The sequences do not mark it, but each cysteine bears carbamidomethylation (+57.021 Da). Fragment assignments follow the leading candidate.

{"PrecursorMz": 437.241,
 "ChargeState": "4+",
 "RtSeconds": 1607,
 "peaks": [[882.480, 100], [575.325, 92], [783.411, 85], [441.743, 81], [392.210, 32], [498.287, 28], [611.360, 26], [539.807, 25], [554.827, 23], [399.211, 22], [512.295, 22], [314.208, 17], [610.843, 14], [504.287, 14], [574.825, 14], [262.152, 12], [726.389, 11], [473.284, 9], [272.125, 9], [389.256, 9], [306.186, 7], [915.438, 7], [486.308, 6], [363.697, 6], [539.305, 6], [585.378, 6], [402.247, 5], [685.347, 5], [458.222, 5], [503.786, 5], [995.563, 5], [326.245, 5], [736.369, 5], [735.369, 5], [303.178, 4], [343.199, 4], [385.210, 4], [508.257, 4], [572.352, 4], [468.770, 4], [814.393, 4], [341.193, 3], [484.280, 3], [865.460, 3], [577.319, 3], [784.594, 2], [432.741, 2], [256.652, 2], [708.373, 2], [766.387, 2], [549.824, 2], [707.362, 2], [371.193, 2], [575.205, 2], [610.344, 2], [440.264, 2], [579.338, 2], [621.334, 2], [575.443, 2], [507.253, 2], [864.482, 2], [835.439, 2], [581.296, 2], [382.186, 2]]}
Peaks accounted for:
341.193,y3+
389.256,b3+
432.741,parent-H2O++++
440.264,y4+
458.222,y8++
486.308,b4+
581.296,y10++
585.378,b5+
685.347,y6+
814.393,y7+
915.438,y8+
Rank 1: KFIPVFVTENMVGHK (high, 90%)
Theoretical neutral mass: 1744.9334 Da
Bond coverage: 8 of 14
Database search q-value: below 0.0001
Precursor neutral mass: 1744.935 Da
Likely interfering peptide: TVLIVGDVLHSR/3 at m/z 436.93, with y2+ 262.152, b3+ 314.208, y3+ 399.211, y4+ 512.295, y5+ 611.360, y6+ 726.389, y7+ 783.411, y8+ 882.480, y9+ 995.563

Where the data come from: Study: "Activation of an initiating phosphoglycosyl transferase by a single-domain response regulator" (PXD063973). This one is from Myxococcus xanthus DK 1622. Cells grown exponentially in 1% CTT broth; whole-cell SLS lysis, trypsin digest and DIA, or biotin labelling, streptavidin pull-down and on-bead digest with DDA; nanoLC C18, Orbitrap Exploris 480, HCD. Sample details: strain: DK1622 background; material: cells. Cleavage enzyme: trypsin. Precursors were fragmented using HCD; instrument: Orbitrap Exploris 480.